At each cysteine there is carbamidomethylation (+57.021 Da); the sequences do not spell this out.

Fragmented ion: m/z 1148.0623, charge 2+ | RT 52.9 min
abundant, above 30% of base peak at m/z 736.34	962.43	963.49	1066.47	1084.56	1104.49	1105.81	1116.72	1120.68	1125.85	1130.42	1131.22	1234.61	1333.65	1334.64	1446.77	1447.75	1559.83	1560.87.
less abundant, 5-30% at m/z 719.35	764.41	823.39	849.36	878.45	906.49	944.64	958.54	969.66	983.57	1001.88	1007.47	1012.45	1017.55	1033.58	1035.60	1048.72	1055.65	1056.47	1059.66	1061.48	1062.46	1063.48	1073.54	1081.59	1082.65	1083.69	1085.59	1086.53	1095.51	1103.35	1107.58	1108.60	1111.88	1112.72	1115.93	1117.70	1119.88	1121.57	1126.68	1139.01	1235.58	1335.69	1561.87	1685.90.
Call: NAIHELEAENLVLIDQLSNC 90%
Chemical formula: C97H159N27O35S
Precursor error: -4.9 ppm
Cleavages seen: 8 of 19
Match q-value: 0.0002
Observed mass: 2294.110 Da
Cleavage: one end was not made by the enzyme
Order not fixed by the main ion series: N1-A2, I3-A8, N10-L11, D15-L17, S18-C20
Ion assignments: 736.34: y6; 849.36: y7; 878.45: b8; 958.54: b17 2+; 962.43: y8; 963.49: y8 isotope; 1007.47: b9; 1055.65: y18 2+; 1061.48: y9; 1062.46: y9 isotope; 1104.49: b10-NH3; 1139.01: parent-H2O 2+; 1234.61: b11; 1235.58: b11 isotope; 1333.65: b12; 1334.64: b12 isotope; 1446.77: b13; 1447.75: b13 isotope; 1559.83: b14; 1560.87: b14 isotope

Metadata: Conditions of this sample: run type: standard; material: synthetic tryptic peptide pool. MS2 spectra: CID, acquired on Orbitrap Fusion ETD. Fragment tolerance: 0.5 m/z. Material: synthetic peptides.